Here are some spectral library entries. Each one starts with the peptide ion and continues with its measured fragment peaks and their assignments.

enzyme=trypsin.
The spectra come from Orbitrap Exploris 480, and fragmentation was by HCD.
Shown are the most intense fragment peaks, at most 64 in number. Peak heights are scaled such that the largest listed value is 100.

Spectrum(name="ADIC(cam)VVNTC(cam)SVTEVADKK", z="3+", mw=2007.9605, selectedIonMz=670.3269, data={102.055: (18, "Imm-E"), 120.081: 31, 129.102: (78, "y1-H2O"), 130.086: (15, "y1-NH3"), 133.043: (33, "Imm-C(cam)"), 136.076: 46, 141.066: 17, 147.113: (39, "y1"), 155.118: 17, 159.076: (14, "a2"), 171.149: 18, 175.119: 20, 180.102: 28, 183.149: 100, 187.072: (25, "b2"), 187.144: 21, 197.128: 22, 201.123: 17, 203.121: 31, 204.135: 18, 211.144: 31, 214.119: 14, 232.112: 31, 260.106: 34, 261.127: 16, 274.122: 15, 275.209: (23, "y2"), 282.180: 15, 283.144: 19, 300.155: (19, "b3"), 461.274: (16, "y4"), 571.806: 64, 619.310: (17, "y11++"), 638.355: 22, 661.830: 24, 676.328: (25, "y12++"), 703.405: 19, 725.865: (44, "y13++"), 775.398: (43, "y14++"), 776.416: 24, 777.430: 23, 790.434: (34, "y7"), 796.439: 16, 799.381: 21, 834.451: 28, 838.549: 17, 855.412: (57, "y15++"), 866.439: 21, 899.424: 61, 905.478: 17, 976.529: (34, "y9"), 981.495: 17, 1078.568: 17, 1079.569: 42, 1080.558: 14, 1096.499: 16, 1110.532: 26, 1129.583: 15, 1130.583: 15, 1136.559: (24, "y10"), 1142.609: 17, 1237.606: (17, "y11"), 1249.622: 14, 1351.654: (27, "y12")})
Estimated probability: 0.99

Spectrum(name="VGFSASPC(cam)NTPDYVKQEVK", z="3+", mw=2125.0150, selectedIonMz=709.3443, data={120.081: (88, "Imm-F"), 129.102: (16, "a2"), 147.113: (11, "y1"), 157.097: (16, "b2"), 159.076: (6, "internal SA"), 159.091: 50, 175.119: 11, 177.102: 6, 207.113: (5, "internal FS-CO"), 235.108: (8, "internal FS"), 246.181: (12, "y2"), 258.088: (8, "internal PC(cam)"), 274.119: (8, "internal GFS-H2O"), 290.146: 7, 292.129: (7, "internal GFS"), 297.156: 5, 304.165: (8, "b3"), 313.129: 11, 345.156: 9, 370.151: 5, 372.133: (6, "internal PC(cam)N"), 471.197: 9, 473.180: (9, "internal PC(cam)NT"), 503.282: (6, "y4"), 517.274: 8, 526.592: 7, 535.272: 6, 553.299: (8, "y9++"), 566.272: 5, 584.279: 12, 619.799: 6, 628.312: (10, "b7-H2O"), 631.377: (9, "y5"), 637.318: 12, 645.330: 8, 676.851: 7, 691.335: 5, 691.828: 6, 700.342: 11, 700.843: 12, 740.858: (7, "y12++"), 759.374: 14, 780.381: (8, "y13-H2O++"), 780.875: (11, "y13-NH3++"), 789.384: (100, "y13++"), 816.395: 89, 823.893: (7, "y14-H2O++"), 824.392: (7, "y14-NH3++"), 832.900: (43, "y14++"), 868.419: (18, "y15++"), 893.509: (7, "y7"), 902.932: (5, "y16-H2O++"), 903.424: (7, "y16-NH3++"), 911.937: (27, "y16++"), 929.480: 38, 985.469: (8, "y17++"), 1013.980: (20, "y18++"), 1030.526: 23, 1069.541: 8, 1087.550: 46, 1105.589: (43, "y9"), 1206.639: (9, "y10"), 1320.677: (9, "y11"), 1577.752: (7, "y13")})
Estimated probability: 0.99

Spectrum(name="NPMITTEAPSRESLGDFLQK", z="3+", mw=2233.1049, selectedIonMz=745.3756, data={101.071: (10, "Imm-Q"), 104.053: (20, "Imm-M"), 120.081: (16, "Imm-F"), 129.102: (50, "y1-H2O"), 136.076: 16, 147.113: (22, "y1"), 169.134: 12, 175.120: 19, 185.165: 16, 201.124: (20, "internal SL"), 212.103: (30, "b2"), 213.160: 19, 217.137: (16, "internal MI-CO"), 229.122: 20, 243.134: 15, 244.165: 16, 245.131: (10, "internal MI"), 326.116: (14, "b3-NH3"), 343.144: (24, "b3"), 535.321: (11, "y4"), 567.294: 14, 614.844: 10, 621.291: 10, 622.318: 10, 623.835: 11, 624.336: 12, 630.832: 12, 688.859: (19, "y12++"), 689.348: 18, 690.342: (12, "y6-NH3"), 707.365: (20, "y6"), 712.900: 14, 713.401: 14, 724.380: (22, "y13++"), 727.391: 12, 728.373: 13, 734.022: 10, 735.887: 13, 736.391: 25, 736.874: 12, 761.385: 14, 772.386: 11, 788.903: (14, "y14++"), 831.439: 18, 834.445: 10, 839.425: (28, "y15++"), 873.439: 11, 881.453: 11, 881.958: 15, 889.951: (100, "y16++"), 910.474: 11, 946.493: (51, "y17++"), 961.507: 10, 962.496: 11, 1012.008: (21, "y18++"), 1045.609: 15, 1046.636: 11, 1066.417: 15, 1075.537: 11, 1076.543: 17, 1134.561: 11, 1146.576: 13, 1147.581: 22, 1179.506: 14})
Estimated probability: 0.99

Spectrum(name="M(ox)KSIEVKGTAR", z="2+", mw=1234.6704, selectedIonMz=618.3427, data={106.728: 4, 110.072: 5, 127.087: 4, 129.102: 34, 130.087: 5, 130.098: 9, 147.114: 5, 149.563: 3, 155.118: 3, 166.061: 6, 175.119: (11, "y1"), 184.108: 12, 186.125: (4, "internal KG"), 200.102: 4, 212.139: (21, "b2-CH4SO"), 226.119: 7, 234.125: 3, 251.151: 5, 276.137: (29, "b2"), 345.157: (4, "b3-H2O"), 350.122: 3, 363.171: (9, "b3"), 376.215: 3, 404.228: (12, "y4"), 455.245: 3, 472.267: (4, "y9-NH3++"), 480.783: (6, "y9++"), 484.745: 3, 532.320: (14, "y5"), 543.300: 6, 544.829: (7, "y10++"), 549.283: 3, 554.277: 13, 554.819: 4, 563.819: 9, 564.807: 5, 569.319: 6, 572.837: 7, 577.315: 4, 577.837: 5, 585.819: 7, 586.228: 6, 586.343: (100, "parent-CH4SO++"), 587.287: (4, "b5-H2O"), 590.276: 5, 601.299: 4, 605.302: (4, "b5"), 609.336: (15, "parent-H2O++"), 631.388: (16, "y6"), 632.403: 5, 640.339: 3, 704.369: (5, "b6"), 760.431: (32, "y7"), 873.510: (27, "y8"), 874.531: 12, 920.432: 7, 942.549: (5, "y9-H2O"), 960.547: (73, "y9"), 960.772: 4, 984.440: 9, 1167.485: 3})
Estimated probability: 0.99